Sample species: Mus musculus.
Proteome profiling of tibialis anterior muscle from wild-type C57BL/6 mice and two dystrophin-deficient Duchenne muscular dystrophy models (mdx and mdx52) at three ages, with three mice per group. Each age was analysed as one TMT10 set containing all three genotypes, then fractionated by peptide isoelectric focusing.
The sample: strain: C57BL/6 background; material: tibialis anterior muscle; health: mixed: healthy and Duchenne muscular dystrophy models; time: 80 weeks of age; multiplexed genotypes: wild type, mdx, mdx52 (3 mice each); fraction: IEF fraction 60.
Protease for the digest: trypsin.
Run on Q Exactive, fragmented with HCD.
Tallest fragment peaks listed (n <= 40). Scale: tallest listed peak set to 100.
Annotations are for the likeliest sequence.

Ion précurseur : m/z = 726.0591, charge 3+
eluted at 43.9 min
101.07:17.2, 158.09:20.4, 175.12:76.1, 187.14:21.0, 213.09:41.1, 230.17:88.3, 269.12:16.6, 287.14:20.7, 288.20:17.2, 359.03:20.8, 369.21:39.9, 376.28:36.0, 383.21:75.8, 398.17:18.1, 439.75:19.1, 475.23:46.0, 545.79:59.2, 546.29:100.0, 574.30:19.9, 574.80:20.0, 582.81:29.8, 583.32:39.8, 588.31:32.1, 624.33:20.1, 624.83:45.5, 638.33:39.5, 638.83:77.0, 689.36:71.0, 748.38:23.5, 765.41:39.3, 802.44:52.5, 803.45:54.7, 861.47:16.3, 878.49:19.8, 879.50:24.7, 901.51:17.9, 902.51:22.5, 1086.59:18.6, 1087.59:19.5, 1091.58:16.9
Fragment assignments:
175.12	y1 +R
475.23	y4 +GNE
588.31	y5 +I
689.36	y6 +T
802.44	y7 +I
901.51	y8 +V
1086.59	y10 +GQ
765.41	b4
383.21	b4²⁺
878.49	b5 +L
439.75	b5²⁺
545.79	b7²⁺ +PD
574.30	b8²⁺ +G
638.33	b9²⁺ +Q
158.09	y1-NH3
287.14	y2-NH3
748.38	b4-NH3
861.47	b5-NH3
213.09	internal PD
398.17	internal PDGQ
101.07	imm Q
230.17	intact tag
574.80	b8²⁺ 13C
803.45	y7 13C
1087.59	y10 13C
Assignment: (tmt)-RSYELPDGQVITIGNER (99%)
Mods: a TMT 6/10/11-plex tag on the N-terminus
Calculated mass: 2175.1487 Da
Precursor error: +3.1 ppm
Matched intensity: 64%
Bonds covered: 10 of 16
From protein: Beta-actin-like protein 2 (Actbl2, Q8BFZ3)
Protein positions: 239-255
Protein's organism: Mus musculus
Termini: one end was not made by the enzyme
Stretches of unproven order: R1-E4, P6-D7, G14-E16